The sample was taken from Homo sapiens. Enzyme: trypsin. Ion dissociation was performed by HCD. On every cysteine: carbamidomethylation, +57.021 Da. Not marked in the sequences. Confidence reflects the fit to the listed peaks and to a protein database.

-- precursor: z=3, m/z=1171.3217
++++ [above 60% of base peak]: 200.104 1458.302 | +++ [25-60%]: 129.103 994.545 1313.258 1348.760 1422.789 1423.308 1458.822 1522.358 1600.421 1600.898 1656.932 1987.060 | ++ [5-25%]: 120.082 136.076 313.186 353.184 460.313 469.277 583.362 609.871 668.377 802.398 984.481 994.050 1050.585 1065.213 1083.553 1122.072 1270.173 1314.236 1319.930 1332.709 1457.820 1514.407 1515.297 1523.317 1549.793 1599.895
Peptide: AQLGVQAFADALLIIPKVLAQNSGFDLQETLVK at M+1
Estimated confidence: 85%
Share of listed intensity explained: 46%
Species: Homo sapiens
Precursor neutral mass: 3510.943 Da (M+1 peak)
Peak labels: 120.08 immonium F, 129.10 y1-H2O, 200.10 b2, 313.19 b3, 353.18 b4-NH3, 460.31 y4, 469.28 b5, 668.38 b7, 984.48 b10-NH3, 994.05 y18++, 994.55 y18++ isotope, 1050.59 y19++, 1313.26 y24++, 1332.71 b26-NH3++, 1348.76 y25++, 1457.82 y27++, 1549.79 y14, 1599.90 y30++, 1987.06 y18